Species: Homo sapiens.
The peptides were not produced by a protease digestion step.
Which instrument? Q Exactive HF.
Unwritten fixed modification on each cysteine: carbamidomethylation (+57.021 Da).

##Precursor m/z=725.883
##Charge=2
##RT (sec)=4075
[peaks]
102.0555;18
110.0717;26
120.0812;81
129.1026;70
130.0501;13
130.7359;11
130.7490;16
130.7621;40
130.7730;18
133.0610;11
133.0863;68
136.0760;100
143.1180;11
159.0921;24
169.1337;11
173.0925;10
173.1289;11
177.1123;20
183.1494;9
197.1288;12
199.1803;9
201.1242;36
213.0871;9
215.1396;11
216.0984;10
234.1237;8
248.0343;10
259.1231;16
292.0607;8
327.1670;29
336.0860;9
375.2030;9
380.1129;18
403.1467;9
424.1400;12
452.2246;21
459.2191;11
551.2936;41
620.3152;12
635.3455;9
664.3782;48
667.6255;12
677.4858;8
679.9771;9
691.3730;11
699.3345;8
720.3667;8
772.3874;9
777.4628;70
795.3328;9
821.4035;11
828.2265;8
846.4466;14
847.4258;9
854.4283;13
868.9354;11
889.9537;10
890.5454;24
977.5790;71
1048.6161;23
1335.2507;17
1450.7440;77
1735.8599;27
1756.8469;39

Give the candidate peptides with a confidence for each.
{"ATDDASLLIVNRY": "99%"}

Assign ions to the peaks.
y(3) 452.2246
y(4) 551.2936
y(5) 664.3782
y(6) 777.4628
y(7) 890.5454
y(8) 977.5790
y(9) 1048.6161
b(2) 173.0925
b(4) 403.1467
b(12)^2 635.3455
imm Y 136.0760

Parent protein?
E3 ubiquitin-protein ligase BRE1A (RNF20, Q5VTR2), residues 84 to 96.

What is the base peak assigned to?
The peak at m/z 136.0760 belongs to imm Y, i.e. the immonium ion of tyrosine.

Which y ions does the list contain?
y3, y4, y5, y6, y7, y8 and y9.